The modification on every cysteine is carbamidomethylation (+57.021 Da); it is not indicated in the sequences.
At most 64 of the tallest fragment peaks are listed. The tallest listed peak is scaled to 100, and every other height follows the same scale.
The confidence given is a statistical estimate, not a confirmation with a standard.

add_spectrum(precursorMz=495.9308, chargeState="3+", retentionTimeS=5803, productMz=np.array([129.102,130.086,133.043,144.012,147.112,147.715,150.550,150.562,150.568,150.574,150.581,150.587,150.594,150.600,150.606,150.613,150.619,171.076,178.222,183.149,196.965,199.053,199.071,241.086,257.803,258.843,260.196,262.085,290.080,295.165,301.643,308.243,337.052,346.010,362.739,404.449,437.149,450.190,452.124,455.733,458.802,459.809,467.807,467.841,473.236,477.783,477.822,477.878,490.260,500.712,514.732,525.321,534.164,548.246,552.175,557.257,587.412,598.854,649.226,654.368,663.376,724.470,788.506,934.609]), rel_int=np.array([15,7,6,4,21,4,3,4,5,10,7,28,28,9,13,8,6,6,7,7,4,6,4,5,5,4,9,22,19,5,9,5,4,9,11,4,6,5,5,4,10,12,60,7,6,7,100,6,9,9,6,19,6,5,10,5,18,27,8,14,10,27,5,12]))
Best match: CEFDPLHTLLLK 99%
PTMs: only the fixed ones
Chemical formula: C68H108N16O19S
Calculated mass: 1484.7697 Da
Precursor error: +0.6 ppm
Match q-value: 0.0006
Source protein: Cordon-bleu protein-like 1 (COBLL1, Q53SF7)
Precursor neutral mass: 1484.771 Da
Order not shown by the fragments: none
Peak labels:
129.102  y1-H2O
130.086  y1-NH3
133.043  a1
147.112  y1
260.196  y2
262.085  a2
290.080  b2
362.739  y6^2+
437.149  b3
450.190  b7^2+
458.802  y8-H2O^2+
467.807  y8^2+
473.236  internal FDPL
500.712  b8^2+
525.321  y9^2+
534.164  b4-H2O
548.246  b9-H2O^2+
552.175  b4
557.257  b9^2+
587.412  y5
598.854  y10^2+
649.226  b5
654.368  y11-H2O^2+
663.376  y11^2+
724.470  y6
934.609  y8

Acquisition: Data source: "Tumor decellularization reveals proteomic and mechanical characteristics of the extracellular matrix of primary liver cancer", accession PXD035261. Sample organism: Homo sapiens. The protease here was trypsin. The mass spectrometer used was Orbitrap Fusion Lumos, with HCD as the fragmentation method.